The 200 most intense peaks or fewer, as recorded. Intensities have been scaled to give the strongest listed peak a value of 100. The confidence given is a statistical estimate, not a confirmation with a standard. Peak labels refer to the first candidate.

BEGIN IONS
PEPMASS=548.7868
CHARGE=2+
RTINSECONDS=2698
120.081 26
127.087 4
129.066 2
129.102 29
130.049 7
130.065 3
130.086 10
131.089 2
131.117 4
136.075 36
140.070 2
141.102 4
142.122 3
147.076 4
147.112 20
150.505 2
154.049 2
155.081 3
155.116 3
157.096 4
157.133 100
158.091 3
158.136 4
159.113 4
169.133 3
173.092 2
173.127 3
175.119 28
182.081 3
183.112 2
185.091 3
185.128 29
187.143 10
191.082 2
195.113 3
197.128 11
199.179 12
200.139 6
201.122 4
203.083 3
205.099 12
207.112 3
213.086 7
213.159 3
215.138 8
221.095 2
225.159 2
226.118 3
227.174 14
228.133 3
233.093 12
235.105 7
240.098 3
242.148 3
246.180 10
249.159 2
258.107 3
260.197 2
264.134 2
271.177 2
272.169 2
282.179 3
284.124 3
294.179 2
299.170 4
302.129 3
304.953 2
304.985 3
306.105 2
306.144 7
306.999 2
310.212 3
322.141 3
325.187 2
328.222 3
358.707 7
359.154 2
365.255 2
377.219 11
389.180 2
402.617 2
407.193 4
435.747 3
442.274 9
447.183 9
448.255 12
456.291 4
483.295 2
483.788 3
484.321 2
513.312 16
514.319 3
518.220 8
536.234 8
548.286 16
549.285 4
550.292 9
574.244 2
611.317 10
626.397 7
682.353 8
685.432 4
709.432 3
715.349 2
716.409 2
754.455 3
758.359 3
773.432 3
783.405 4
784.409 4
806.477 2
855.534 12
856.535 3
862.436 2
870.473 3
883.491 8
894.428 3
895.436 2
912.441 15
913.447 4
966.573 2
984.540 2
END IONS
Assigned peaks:
ion	m/z
y1 +K	147.112
y2 +V	246.180
y3 +M	377.219
y4 +A	448.255
y5 +Y	611.317
y6 +A	682.353
y7 +T	783.405
y8 +E	912.441
b2 +AI	185.128
y1-H2O	129.102
y1-NH3	130.086
y8-H2O	894.428
a2	157.133
int. AYA	306.144
int. TAYA	407.193
immonium Y	136.075
y1-NH3 isotope	131.089
a2 isotope	158.136
y7 isotope	784.409
y8-H2O isotope	895.436
y8 isotope	913.447
ID: AIETAYAMVK [secure]
Modified residues: none | Formula: C49H81N11O15S | Theoretical neutral mass: 1095.5634 Da | Precursor error: -4.0 ppm | Matched intensity: 40% | Measured neutral mass: 1095.559 Da | Order not fixed by the main ion series: A1-I2
Further peaks fit a co-eluting peptide: LTEQLAGPLR/2 at m/z 549.32, with y1 175.119, b2 215.138, y4 442.274, y5 513.312, y6 626.397, y7 754.455, y8 883.491, y9 984.540

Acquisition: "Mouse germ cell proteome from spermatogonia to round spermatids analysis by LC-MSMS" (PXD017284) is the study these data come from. The sample material stems from Mus musculus. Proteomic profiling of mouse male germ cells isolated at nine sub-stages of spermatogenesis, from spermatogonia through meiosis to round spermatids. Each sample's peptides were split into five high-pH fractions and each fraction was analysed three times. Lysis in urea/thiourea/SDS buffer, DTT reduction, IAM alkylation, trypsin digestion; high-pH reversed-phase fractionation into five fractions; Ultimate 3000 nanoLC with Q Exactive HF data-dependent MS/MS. Sample conditions: material: male germ cells; fraction: fraction 3. Digestion was done with trypsin. Instrument: Q Exactive HF (fragmentation by HCD).